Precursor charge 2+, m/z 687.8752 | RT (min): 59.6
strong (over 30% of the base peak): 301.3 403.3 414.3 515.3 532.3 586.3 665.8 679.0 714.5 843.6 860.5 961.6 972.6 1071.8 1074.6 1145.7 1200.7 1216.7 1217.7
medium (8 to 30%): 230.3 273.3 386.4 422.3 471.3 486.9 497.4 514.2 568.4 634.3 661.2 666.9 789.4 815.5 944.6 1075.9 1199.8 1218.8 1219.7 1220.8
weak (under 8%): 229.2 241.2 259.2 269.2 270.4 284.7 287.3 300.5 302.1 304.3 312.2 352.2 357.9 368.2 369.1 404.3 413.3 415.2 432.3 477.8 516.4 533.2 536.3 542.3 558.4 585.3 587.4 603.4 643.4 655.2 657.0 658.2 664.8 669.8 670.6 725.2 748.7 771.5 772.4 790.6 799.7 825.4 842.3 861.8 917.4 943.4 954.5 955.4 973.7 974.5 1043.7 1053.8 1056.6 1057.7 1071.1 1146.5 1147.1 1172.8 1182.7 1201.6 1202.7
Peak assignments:
- 273.3: a1
- 287.3: y2-NH3
- 301.3: b1
- 304.3: y2
- 386.4: a2
- 403.3: y3
- 404.3: y3 M+1
- 414.3: b2
- 415.2: b2 M+1
- 497.4: b3-H2O
- 515.3: b3
- 516.4: b3 M+1
- 532.3: y4
- 533.2: y4 M+1
- 558.4: a4
- 568.4: b4-H2O
- 586.3: b4
- 587.4: b4 M+1
- 643.4: y5-H2O
- 661.2: y5
- 679.0: prec-H2O++
- 714.5: b5
- 771.5: y6-H2O
- 789.4: y6
- 815.5: a6
- 825.4: b6-H2O
- 843.6: b6
- 860.5: y7
- 943.4: y8-H2O
- 944.6: a7 or y8-NH3
- 954.5: b7-H2O
- 961.6: y8
- 972.6: b7
- 973.7: b7 M+1
- 1056.6: y9-H2O
- 1071.8: b8
- 1074.6: y9
- 1182.7: b9-H2O
- 1200.7: b9
- 1201.6: b9 M+1
Best match: (+229.16)-ALTAQEEVER (confidence 99%)
Modifications: a TMT 6/10/11-plex tag on the N-terminus
Chemical formula: C55[13C]4H100N15[15N]O21
Theoretical neutral mass: 1373.7353 Da
Error: +0.4 ppm
Intensity explained: 66%
Bonds covered: 9 of 9
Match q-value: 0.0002
Protein's organism: Paratrimastix pyriformis
Order not shown by the fragments: none

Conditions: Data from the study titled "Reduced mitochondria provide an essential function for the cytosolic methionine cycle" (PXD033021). Species sampled: Paratrimastix pyriformis. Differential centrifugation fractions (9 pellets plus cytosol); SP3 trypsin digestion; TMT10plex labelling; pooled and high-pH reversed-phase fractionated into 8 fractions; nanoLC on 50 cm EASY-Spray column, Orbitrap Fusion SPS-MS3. Digestion protease: trypsin. Fragmentation by CID; spectra measured on Orbitrap Fusion. Low-resolution MS/MS; allow 0.5 m/z on fragment masses.